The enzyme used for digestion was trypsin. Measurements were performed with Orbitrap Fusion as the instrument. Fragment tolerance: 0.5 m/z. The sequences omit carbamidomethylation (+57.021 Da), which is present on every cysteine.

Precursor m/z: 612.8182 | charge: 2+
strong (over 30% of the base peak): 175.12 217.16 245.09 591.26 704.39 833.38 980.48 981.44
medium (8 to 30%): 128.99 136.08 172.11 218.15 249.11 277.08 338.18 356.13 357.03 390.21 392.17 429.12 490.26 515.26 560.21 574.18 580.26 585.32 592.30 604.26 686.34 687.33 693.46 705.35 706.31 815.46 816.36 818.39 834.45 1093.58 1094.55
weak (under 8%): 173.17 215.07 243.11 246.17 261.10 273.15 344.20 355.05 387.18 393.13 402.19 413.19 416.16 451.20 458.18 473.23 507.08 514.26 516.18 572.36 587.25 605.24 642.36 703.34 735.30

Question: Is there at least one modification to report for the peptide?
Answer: No, none.

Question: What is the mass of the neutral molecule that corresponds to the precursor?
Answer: 1223.622 Da, from (m/z − 1.00728) × 2.

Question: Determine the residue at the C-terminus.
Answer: Arginine, i.e. R.

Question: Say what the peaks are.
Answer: y1 (175.12), a2 (217.16), b2 (245.09), y2-NH3 (273.15), b3 (392.17), y4-NH3 (473.23), y4 (490.26), y5-NH3 (574.18), y5 (591.26), y5 isotope (592.30), y6-H2O (686.34), y6-NH3 (687.33), y6 (704.39), y6 isotope (705.35), b6 (735.30), y7-H2O (815.46), y7 (833.38), y7 isotope (834.45), y8 (980.48), y8 isotope (981.44), y9 (1093.58), y9 isotope (1094.55)

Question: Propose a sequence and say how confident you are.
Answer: MLFELTSIDR, probability 0.99